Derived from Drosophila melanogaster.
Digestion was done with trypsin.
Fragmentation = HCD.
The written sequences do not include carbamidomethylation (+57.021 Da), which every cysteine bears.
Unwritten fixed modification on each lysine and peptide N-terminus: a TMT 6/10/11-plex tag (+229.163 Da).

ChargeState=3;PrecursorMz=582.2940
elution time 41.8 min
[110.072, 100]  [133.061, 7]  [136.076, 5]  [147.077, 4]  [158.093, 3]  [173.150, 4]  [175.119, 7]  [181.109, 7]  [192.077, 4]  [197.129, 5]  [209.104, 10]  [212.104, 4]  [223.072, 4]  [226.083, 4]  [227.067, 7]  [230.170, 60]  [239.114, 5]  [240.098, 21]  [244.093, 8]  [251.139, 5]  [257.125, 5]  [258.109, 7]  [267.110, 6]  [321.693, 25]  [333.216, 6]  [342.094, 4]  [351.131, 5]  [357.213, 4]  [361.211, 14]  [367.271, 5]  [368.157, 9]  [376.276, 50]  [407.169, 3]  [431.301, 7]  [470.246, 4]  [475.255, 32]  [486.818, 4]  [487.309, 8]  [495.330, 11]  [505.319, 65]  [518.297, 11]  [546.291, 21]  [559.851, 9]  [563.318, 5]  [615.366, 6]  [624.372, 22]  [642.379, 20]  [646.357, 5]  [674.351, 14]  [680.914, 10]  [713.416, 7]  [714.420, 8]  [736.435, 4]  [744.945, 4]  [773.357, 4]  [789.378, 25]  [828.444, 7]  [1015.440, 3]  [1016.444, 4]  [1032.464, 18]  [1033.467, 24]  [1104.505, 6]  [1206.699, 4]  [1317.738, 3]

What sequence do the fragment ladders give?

Precursor record: m/z 582.2940 | charge 3+ | neutral mass 1743.860 Da.

y ladder, starting at 19.018 for water plus a proton, read from the C-terminus:
y1 376.276: +357.258 = K(+229.16)
y2 505.319: +129.043 = E
y3 642.379: +137.060 = H
y4 713.416: +71.037 = A
y5 828.444: +115.028 = D
What remains between the final y ion and the whole peptide (MH+)? 916.42 = a gap of unknown composition

b series from the N-terminal end, starting value H+ (1.007):
b1 361.211: +360.204 = M with the terminal +229.16
b2 475.255: +114.044 = N
b3 546.291: +71.036 = A
b4 674.351: +128.060 = Q
b5 789.378: +115.027 = D
b7 1032.464: +243.086 = a gap, perhaps D + Q, or E + N, or G + W

Between the cleavages of b 789.378 and y 828.444, by the precursor mass: 128.05 = Q

MNAQDQDAHEK, calculated mass 1743.862 Da, is the peptide that was matched.

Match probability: 99%
Annotated peaks:
m/z 110.072: imm. H
m/z 181.109: internal AH-CO
m/z 209.104: internal AH
m/z 230.170: whole tag
m/z 239.114: internal HE-CO
m/z 244.093: internal QD
m/z 267.110: internal HE
m/z 321.693: y3²⁺
m/z 333.216: a1
m/z 357.213: y4²⁺
m/z 361.211: b1
m/z 376.276: y1
m/z 470.246: y6-NH3²⁺
m/z 475.255: b2
m/z 487.309: y2-H2O
m/z 505.319: y2
m/z 518.297: a3
m/z 546.291: b3
m/z 624.372: y3-H2O
m/z 642.379: y3
m/z 646.357: a4
m/z 674.351: b4
m/z 713.416: y4
m/z 789.378: b5
m/z 828.444: y5
m/z 1015.440: b7-NH3
m/z 1032.464: b7